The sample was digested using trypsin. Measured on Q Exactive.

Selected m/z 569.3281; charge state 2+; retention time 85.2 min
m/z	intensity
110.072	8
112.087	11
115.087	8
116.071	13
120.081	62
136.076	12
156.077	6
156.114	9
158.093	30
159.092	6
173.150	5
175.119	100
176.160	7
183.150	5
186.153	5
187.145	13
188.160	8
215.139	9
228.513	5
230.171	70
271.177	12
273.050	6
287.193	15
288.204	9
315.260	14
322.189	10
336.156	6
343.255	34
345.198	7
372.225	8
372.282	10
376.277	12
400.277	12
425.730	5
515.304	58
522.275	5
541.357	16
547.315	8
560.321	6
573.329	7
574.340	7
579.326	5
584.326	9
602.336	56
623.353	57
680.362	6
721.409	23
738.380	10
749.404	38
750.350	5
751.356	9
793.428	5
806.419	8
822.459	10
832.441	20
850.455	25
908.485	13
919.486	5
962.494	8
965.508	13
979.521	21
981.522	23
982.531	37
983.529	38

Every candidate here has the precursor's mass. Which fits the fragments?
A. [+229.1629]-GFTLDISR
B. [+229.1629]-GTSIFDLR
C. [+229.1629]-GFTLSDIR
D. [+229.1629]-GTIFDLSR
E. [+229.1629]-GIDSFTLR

Which one? E, [+229.1629]-GIDSFTLR.

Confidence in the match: 99%
Peak identities:
112.09: imm R-NH3
120.08: imm F
158.09: y1-NH3
175.12: y1
187.15: internal TL-CO
215.14: internal TL
230.17: cleaved tag
271.18: y2-NH3
287.19: b1
288.20: y2
336.16: internal SFT
372.23: y3-NH3
372.28: a2
400.28: b2
515.30: b3
560.32: parent-H2O^2
574.34: a4
584.33: b4-H2O
602.34: b4
623.35: y5
721.41: a5
738.38: y6
749.40: b5
822.46: a6
832.44: b6-H2O
850.46: b6